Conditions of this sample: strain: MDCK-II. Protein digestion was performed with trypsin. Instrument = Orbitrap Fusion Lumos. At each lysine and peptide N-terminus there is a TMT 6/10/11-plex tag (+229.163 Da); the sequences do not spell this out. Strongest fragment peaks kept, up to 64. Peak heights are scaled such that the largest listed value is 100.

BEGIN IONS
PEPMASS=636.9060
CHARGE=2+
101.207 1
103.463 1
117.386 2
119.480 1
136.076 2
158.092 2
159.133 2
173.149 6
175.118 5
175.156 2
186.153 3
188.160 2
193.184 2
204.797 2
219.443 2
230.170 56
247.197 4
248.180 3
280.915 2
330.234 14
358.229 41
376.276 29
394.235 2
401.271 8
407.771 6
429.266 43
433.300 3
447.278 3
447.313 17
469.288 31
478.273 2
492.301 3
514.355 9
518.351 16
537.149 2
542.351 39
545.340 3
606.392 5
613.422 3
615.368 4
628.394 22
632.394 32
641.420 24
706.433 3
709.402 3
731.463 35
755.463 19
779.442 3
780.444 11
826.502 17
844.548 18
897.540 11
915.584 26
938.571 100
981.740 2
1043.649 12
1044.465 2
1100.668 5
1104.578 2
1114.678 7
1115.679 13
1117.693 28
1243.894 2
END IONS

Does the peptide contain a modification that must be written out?
No, none.

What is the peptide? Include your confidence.
1. QAIVNAAK (prob. 99%)

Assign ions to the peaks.
230.17 whole tag, 330.23 a1, 358.23 b1, 376.28 y1, 401.27 a2, 429.27 b2, 447.31 y2, 514.36 a3, 518.35 y3, 542.35 b3, 613.42 a4, 615.37 y4-NH3, 628.39 prec-NH3(2+), 632.39 y4, 641.42 b4, 731.46 y5, 755.46 b5, 826.50 b6, 844.55 y6, 897.54 b7, 915.58 y7

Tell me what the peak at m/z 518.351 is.
The signal at m/z 518.351 is annotated y3: the last 3 residues (AAK), charge 1+.

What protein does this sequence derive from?
Copine-3 (A0A8C0REI1), residues 461 to 468 (not unique: other genes encoding it, 2).

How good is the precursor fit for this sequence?
A theoretical m/z of 636.9056 puts the error at +0.6 ppm.